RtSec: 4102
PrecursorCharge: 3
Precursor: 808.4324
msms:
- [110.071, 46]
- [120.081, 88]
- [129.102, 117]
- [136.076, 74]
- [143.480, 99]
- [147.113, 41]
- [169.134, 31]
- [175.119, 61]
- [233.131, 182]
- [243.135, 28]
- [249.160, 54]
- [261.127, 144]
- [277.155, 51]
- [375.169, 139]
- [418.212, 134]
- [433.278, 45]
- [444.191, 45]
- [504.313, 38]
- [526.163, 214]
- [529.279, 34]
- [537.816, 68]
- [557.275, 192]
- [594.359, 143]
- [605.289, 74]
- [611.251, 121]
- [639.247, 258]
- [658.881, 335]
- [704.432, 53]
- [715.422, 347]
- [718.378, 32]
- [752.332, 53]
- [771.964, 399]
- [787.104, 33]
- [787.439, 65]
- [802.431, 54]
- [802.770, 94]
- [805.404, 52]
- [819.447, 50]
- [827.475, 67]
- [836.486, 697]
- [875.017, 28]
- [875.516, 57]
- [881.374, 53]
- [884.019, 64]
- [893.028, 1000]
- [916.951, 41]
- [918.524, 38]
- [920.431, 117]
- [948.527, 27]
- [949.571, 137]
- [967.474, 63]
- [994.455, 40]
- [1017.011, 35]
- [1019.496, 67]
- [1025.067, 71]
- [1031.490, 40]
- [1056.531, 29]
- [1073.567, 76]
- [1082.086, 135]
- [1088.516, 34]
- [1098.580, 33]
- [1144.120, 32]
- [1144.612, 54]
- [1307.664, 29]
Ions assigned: y1 +K = 147.113, y4 +GTK = 433.278, y5 +A = 504.313, y7 +TV = 704.432, y9 +VD = 918.524, y10^2 +R = 537.816, y11^2 +L = 594.359, y12^2 +E = 658.881, y13^2 +L = 715.422, y14^2 +L = 771.964, y15^2 +E = 836.486, y16^2 +L = 893.028, y17^2 +L = 949.571, y18^2 +C[Trioxidation] = 1025.067, y19^2 +N = 1082.086, b2 +M[Oxidation]I = 261.127, b3 +N = 375.169, b4 +C[Trioxidation] = 526.163, b5 +L = 639.247, b6 +L = 752.332, b7 +E = 881.374, b8 +L = 994.455, y1-18 = 129.102, y15-18^2 = 827.475, y16-18^2 = 884.019, y19-17^2 = 1073.567, a2 = 233.131, a5 = 611.251, precursor-64^3 = 787.104, precursor-18^3 = 802.431, internal LE = 243.135, precursor-64^3 M+1 = 787.439, precursor-18^3 M+1 = 802.770
Peptide candidates:
  M[Oxidation]INC[Trioxidation]LLELLELRVDTVAGTKK, probability 90%
Elemental formula: C103H183N27O35S2; Calculated mass: 2422.2811 Da; Share of listed intensity explained: 75%; Bond coverage: 15 of 20; From protein: Condensin complex subunit 1 (dpy-28, Q9U2M1); Position in protein: 208-228; Taxon: Caenorhabditis elegans

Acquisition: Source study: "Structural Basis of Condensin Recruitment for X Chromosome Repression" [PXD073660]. The sample was prepared from Caenorhabditis elegans. The sample: treatment: BS3 cross-linking; dose: 0.5 mM BS3; extract: in-gel trypsin digest of cross-linked bands. Cleaved with trypsin. The peptides were measured on Orbitrap Ascend.